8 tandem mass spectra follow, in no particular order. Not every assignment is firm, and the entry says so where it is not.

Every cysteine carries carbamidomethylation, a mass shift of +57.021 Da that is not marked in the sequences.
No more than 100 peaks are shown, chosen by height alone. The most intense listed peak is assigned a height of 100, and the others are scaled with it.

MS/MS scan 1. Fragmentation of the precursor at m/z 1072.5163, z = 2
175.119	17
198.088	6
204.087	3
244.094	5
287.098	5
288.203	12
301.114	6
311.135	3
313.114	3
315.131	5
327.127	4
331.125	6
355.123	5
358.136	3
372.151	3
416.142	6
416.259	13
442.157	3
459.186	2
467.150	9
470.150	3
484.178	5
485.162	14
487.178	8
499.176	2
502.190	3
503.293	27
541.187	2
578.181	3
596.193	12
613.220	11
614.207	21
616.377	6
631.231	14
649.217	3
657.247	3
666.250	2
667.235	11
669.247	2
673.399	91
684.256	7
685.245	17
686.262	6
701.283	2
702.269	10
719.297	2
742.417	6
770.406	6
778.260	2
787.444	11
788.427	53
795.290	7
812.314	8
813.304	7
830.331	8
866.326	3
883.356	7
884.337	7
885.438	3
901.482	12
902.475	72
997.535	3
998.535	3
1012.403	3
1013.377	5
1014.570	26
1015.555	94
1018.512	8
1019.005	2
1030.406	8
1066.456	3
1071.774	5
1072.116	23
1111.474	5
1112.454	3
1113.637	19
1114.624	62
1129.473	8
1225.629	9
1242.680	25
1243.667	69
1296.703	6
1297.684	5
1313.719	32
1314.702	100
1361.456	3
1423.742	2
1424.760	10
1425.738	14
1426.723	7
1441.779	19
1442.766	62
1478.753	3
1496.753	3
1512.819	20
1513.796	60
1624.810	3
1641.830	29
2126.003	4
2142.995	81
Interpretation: GSADGNEAQAEVLNN[Deamidated]GLSQIR
Conf.: probable, 95%
Mods: deamidation on N15
Calculated mass: 2143.0142 Da
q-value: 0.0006
Annotation: y1 (175.119), b3-H2O (198.088), NE internal (244.094), DGN internal (287.098), y2 (288.203), GNE internal (301.114), b4-H2O (313.114), NEA internal (315.131), b4 (331.125), ADGN internal (358.136), GNEA internal (372.151), DGNE internal (416.142), y3 (416.259), b6-H2O (484.178), b6-NH3 (485.162), b6 (502.190), y4 (503.293), b7-H2O (613.220), b7-NH3 (614.207), y5 (616.377), b7 (631.231), y6 (673.399), b8-H2O (684.256), b8-NH3 (685.245), b8 (702.269), y7 (788.427), b9-H2O (812.314), b9-NH3 (813.304), b9 (830.331), b10-H2O (883.356), b10-NH3 (884.337), y8-NH3 (885.438), y8 (902.475), y9-H2O (997.535), y9-NH3 (998.535), b11-H2O (1012.403), b11-NH3 (1013.377), y9 (1015.555), b11 (1030.406), b12-H2O (1111.474), b12-NH3 (1112.454), y10 (1114.624), b12 (1129.473), y11 (1243.667), y12-H2O (1296.703), y12-NH3 (1297.684), y12 (1314.702), y13-H2O (1424.760), y13-NH3 (1425.738), y13 (1442.766), y14 (1513.796)

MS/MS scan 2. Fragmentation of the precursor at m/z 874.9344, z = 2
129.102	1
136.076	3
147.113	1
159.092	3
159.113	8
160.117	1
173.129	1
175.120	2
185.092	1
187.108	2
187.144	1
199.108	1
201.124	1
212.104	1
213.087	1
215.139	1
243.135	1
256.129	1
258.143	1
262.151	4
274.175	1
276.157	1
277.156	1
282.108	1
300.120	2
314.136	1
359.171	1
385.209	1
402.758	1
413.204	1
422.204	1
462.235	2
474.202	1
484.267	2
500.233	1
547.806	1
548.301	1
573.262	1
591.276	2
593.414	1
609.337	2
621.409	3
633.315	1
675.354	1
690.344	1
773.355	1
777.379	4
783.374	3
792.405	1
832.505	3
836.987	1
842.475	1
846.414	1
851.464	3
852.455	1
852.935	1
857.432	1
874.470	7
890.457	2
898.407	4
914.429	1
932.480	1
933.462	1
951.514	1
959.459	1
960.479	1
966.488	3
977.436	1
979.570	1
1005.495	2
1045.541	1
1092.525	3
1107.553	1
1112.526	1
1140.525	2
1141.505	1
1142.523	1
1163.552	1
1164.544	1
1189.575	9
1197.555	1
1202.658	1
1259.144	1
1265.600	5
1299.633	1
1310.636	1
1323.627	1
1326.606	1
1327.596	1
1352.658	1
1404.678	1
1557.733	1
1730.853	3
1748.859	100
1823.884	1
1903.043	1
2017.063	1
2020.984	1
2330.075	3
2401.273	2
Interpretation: [Formyl]-IWRPSDDIEGIYTR
Conf.: outside chance, 35%
Annotation: immonium Y (136.076), immonium W (159.092), y1 (175.120), y3-NH3 (422.204), b3 (484.267), y5 (609.337), b6 (783.374), y7 (851.464), b7 (898.407), y8 (966.488), b9 (1140.525), b10 (1197.555), y11 (1265.600), b11 (1310.636), y12-NH3 (1404.678), b13-NH3 (1557.733), parent (1748.859)

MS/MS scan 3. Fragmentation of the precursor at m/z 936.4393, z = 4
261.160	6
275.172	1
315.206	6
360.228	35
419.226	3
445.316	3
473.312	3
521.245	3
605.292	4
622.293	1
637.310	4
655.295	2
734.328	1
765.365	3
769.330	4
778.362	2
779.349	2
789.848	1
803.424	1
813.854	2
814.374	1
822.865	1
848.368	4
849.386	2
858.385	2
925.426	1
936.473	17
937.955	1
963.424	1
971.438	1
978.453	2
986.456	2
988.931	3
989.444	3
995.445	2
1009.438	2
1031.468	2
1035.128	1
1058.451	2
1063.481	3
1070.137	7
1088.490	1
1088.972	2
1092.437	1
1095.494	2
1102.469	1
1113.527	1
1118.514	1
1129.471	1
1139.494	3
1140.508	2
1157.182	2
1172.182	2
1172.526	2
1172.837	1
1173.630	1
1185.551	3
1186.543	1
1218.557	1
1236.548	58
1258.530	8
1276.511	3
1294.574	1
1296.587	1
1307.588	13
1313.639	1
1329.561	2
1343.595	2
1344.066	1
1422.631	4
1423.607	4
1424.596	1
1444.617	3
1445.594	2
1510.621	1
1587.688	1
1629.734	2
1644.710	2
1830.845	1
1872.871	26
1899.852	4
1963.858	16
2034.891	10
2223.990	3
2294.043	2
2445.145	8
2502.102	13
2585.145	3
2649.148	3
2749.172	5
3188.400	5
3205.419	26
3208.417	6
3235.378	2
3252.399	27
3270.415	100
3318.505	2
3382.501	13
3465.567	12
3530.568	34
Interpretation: VIFLPATNHTM[Oxidation]PTQAQFNASLDAPGSFNEGEGSGAK with a sodium ion in place of a proton (+21.982 Da); the site is not settled
Conf.: probable, 90%
Annotation: IF internal (261.160), y3 (275.172), b3 (360.228), y5 (419.226), a4 (445.316), b4 (473.312), PATNH internal (521.245), y7 (605.292), PATNHT internal (622.293), y8 (734.328), y16++ (779.349), y17-H2O++ (813.854), y17++ (822.865), y9 (848.368), y18-H2O++ (849.386), y18++ (858.385), y20++ (988.931), y10 (995.445), y31+++ (1058.451), y22++ (1088.490), y12 (1139.494), y13-H2O (1218.557), y13 (1236.548), y14 (1307.588), y15 (1444.617), y17 (1644.710), y25 (2502.102), y26-CH4SO (2585.145), y26 (2649.148), y32-H2O (3252.399), y32 (3270.415), y34 (3530.568)

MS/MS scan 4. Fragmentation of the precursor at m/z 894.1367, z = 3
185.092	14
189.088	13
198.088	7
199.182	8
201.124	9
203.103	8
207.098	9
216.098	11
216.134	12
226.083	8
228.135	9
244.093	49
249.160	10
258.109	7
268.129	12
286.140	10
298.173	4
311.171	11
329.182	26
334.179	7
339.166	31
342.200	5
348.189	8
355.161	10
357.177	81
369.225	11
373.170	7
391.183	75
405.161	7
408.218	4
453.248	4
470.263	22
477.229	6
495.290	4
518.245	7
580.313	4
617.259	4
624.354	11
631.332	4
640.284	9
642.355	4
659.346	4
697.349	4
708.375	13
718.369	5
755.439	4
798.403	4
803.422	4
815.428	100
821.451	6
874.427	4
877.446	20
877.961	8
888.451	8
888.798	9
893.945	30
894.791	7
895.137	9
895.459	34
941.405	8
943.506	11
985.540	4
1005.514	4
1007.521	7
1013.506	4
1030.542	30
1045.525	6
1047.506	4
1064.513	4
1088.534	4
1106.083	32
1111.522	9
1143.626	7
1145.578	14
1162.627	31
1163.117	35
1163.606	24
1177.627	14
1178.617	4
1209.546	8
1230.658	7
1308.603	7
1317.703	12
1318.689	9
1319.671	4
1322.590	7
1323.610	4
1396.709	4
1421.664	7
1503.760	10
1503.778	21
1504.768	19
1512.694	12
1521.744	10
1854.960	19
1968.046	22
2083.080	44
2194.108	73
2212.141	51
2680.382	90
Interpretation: [Formyl]-NTLIQDLTHIWSSISKPAGLENSK
Conf.: favoured, 80%
Alternative assignments: NT[Formyl]LIQDLTHIWSSISKPAGLENSK, outside chance, 10%
Annotation, assuming the first: SI internal (201.124), a2 (216.098), y2-H2O (216.134), b2-H2O (226.083), b2 (244.093), a3 (329.182), b3-H2O (339.166), y3 (348.189), b3 (357.177), y8++ (408.218), b4 (470.263), y4 (477.229), b5-H2O (580.313), y13++ (659.346), y7 (718.369), y8-NH3 (798.403), y8 (815.428), parent-NH3+++ (888.451), y9 (943.506), y10-NH3 (1013.506), y10 (1030.542), b9-NH3 (1047.506), y20++ (1106.083), y11 (1143.626), y21++ (1162.627), b10 (1177.627), y12 (1230.658), y13 (1317.703), y14 (1503.778), y17 (1854.960), y18 (1968.046), y19 (2083.080), y20-NH3 (2194.108), parent (2680.382)

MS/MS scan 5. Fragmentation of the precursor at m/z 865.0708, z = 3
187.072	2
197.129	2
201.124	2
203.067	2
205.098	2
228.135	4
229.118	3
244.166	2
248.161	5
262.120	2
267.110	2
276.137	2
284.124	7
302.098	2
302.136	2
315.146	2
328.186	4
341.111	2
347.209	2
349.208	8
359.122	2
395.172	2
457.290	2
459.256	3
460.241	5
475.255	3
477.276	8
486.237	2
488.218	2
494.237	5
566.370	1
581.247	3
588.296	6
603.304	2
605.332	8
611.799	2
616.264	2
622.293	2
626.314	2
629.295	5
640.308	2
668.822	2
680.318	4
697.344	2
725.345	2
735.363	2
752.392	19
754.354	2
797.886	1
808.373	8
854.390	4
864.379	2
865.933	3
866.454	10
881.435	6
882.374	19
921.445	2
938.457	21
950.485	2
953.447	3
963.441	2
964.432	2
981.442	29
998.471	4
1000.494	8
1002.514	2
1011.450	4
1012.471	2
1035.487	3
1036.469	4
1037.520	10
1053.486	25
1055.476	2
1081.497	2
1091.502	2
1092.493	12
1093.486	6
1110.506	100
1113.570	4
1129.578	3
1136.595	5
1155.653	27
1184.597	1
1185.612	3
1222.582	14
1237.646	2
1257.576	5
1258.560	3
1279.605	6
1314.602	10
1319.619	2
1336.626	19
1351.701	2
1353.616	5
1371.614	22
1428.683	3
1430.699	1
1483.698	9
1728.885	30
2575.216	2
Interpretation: DSVWQHEVQLGGFGN[Deamidated]GEFQQTTK
Conf.: secure, 99%
Mods: deamidation on N15
Calculated mass: 2592.1881 Da
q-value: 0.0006
Annotation: GE internal (187.072), EV-CO internal (201.124), b2 (203.067), GF internal (205.098), VQ internal (228.135), EV internal (229.118), y2 (248.161), GGF internal (262.120), HE internal (267.110), FQ internal (276.137), b3-H2O (284.124), N[Deamidated]GE internal (302.098), b3 (302.136), WQ internal (315.146), y3 (349.208), GN[Deamidated]GE internal (359.122), y4-H2O (459.256), y4-NH3 (460.241), b4 (488.218), QHEV internal (494.237), WQHE internal (581.247), y5-NH3 (588.296), y5 (605.332), b10++ (611.799), b5 (616.264), y11++ (629.295), b11++ (640.308), b12++ (668.822), y6-NH3 (735.363), y6 (752.392), y15-H2O++ (797.886), y7 (881.435), b7 (882.374), y8-NH3 (921.445), y8 (938.457), a8 (953.447), b8-H2O (963.441), b8 (981.442), y9-H2O (1035.487), y9-NH3 (1036.469), y9 (1053.486), b9-H2O (1091.502), y10 (1110.506), b10 (1222.582), y11 (1257.576), b11 (1279.605), y12 (1314.602), b12-NH3 (1319.619), b12 (1336.626), y13-H2O (1353.616), y13 (1371.614), b13 (1483.698)

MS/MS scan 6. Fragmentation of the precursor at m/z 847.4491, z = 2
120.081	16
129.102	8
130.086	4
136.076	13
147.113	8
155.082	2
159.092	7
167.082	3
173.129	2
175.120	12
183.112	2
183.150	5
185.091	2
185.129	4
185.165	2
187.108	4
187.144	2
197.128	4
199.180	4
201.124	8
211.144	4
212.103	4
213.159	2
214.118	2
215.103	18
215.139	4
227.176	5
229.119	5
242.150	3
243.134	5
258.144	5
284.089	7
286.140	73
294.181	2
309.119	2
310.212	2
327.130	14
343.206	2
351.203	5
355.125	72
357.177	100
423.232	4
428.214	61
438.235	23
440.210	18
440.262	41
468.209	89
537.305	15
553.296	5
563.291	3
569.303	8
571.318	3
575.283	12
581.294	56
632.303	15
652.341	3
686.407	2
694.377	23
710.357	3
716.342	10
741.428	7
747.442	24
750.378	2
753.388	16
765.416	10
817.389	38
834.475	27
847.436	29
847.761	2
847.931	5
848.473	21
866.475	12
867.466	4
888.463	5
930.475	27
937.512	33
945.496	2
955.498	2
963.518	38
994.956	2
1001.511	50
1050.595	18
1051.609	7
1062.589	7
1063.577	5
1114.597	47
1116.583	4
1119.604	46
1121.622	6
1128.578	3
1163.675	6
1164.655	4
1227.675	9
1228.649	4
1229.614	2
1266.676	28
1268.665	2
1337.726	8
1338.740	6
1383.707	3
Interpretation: [Formyl]-SVAAAFGVESPIVSGFK
Conf.: probable, 90%
Mods: formylation on the N-terminus
Calculated mass: 1692.8723 Da
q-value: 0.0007
Annotation: immonium F (120.081), y1-H2O (129.102), y1-NH3 (130.086), y1 (147.113), SP-H2O internal (167.082), PI-CO internal (183.150), SP internal (185.091), IV-CO internal (185.165), a2 (187.108), VE-CO internal (201.124), PI internal (211.144), IV internal (213.159), AAA internal (214.118), b2 (215.103), VE internal (229.119), VAA internal (242.150), a3 (258.144), b3 (286.140), y2 (294.181), PIV internal (310.212), y3 (351.203), b4 (357.177), b5 (428.214), y4 (438.235), y5 (537.305), b6 (575.283), b7 (632.303), y7 (747.442), y8 (834.475), y9-H2O (945.496), y9 (963.518), y10 (1062.589), y11 (1119.604), y12 (1266.676)

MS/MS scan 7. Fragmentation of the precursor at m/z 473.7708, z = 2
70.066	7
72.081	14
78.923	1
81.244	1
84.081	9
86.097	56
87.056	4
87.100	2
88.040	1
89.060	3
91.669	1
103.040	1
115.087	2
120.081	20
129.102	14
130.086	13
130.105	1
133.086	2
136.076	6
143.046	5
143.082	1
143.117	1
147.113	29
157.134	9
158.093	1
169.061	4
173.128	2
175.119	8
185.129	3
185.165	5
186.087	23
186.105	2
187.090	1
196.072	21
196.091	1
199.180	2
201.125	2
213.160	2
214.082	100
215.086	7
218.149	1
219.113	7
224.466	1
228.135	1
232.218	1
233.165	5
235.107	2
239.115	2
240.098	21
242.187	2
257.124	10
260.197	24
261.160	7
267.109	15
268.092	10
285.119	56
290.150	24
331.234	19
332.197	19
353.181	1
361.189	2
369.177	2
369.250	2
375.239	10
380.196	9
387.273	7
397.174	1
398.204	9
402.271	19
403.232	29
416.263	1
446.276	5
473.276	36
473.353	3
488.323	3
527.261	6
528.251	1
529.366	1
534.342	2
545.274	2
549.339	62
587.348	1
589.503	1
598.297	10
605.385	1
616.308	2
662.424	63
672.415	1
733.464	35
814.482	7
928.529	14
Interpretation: [Formyl]-NAALFAAIK
Conf.: uncertain, 60%
Annotation: immonium K-NH3 (84.081), immonium L/I (86.097), immonium N (87.056), immonium L/I isotope (87.100), AA-CO internal (115.087), immonium F (120.081), y1-H2O (129.102), y1-NH3 (130.086), y1-H2O isotope (130.105), b1 (143.046), AA internal (143.082), y1 (147.113), AL-CO internal (157.134), AL internal (185.129), a2 (186.087), a2 isotope (187.090), b2-H2O (196.072), b2 (214.082), b2 isotope (215.086), FA internal (219.113), LF-CO internal (233.165), y2-H2O (242.187), a3 (257.124), y2 (260.197), LF internal (261.160), b3-H2O (267.109), b3-NH3 (268.092), b3 (285.119), FAA internal (290.150), y3 (331.234), ALF internal (332.197), b4-H2O (380.196), b4 (398.204), y4 (402.271), AALF internal (403.232), b5-H2O (527.261), b5 (545.274), y5 (549.339), b6-H2O (598.297), b6 (616.308), y6 (662.424), y7 (733.464)

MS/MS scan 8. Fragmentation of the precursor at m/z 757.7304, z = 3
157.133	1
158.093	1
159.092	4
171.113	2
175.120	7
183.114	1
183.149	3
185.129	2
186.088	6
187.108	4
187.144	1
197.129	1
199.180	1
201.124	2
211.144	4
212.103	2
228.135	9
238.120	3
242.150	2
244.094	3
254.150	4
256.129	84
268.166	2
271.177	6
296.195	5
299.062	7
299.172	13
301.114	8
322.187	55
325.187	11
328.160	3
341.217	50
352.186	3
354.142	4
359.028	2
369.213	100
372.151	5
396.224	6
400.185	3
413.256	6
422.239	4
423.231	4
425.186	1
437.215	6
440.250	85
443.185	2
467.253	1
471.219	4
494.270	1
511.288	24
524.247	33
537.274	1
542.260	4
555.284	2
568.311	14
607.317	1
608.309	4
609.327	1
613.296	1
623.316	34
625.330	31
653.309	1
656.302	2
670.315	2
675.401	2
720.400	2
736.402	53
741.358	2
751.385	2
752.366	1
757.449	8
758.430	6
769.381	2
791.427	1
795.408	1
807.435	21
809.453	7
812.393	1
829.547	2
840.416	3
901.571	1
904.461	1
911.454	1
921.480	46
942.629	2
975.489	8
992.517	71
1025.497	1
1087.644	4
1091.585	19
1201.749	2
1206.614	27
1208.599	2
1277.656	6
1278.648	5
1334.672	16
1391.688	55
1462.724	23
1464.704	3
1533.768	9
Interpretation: [Formyl]-INLAAGGLAAGGADVANALVSDFR
Conf.: probable, 85%
Mods: formylation on the N-terminus
Calculated mass: 2270.1655 Da
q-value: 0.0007
Annotation: LA-CO internal (157.133), y1-NH3 (158.093), GL internal (171.113), y1 (175.120), LA internal (185.129), AN internal (186.088), VS internal (187.108), a2 (228.135), b2-H2O (238.120), GLA internal (242.150), GAD internal (244.094), b2 (256.129), NLA internal (299.172), GGAD internal (301.114), y2 (322.187), a3 (341.217), b3-NH3 (352.186), b3 (369.213), DVAN internal (400.185), b4-H2O (422.239), y3 (437.215), b4 (440.250), b5 (511.288), y4 (524.247), b6 (568.311), b7-H2O (607.317), b7-NH3 (608.309), y5 (623.316), b7 (625.330), b8-H2O (720.400), y6 (736.402), y7 (807.435), b9 (809.453), y8-NH3 (904.461), y8 (921.480), y9-NH3 (975.489), y9 (992.517), y10 (1091.585), y11 (1206.614), y12 (1277.656), y13 (1334.672), y14 (1391.688), y15 (1462.724), y16 (1533.768)

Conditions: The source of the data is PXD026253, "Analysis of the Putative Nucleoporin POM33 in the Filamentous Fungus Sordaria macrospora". The specimen is from Sordaria macrospora. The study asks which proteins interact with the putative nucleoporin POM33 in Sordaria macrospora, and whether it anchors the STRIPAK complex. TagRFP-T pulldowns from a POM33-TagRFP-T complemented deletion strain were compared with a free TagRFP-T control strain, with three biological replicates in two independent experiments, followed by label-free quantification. Protease for the digest: trypsin. For these measurements the instrument was Q Exactive HF. Charge deconvolution was applied to those fragments whose charge was readable.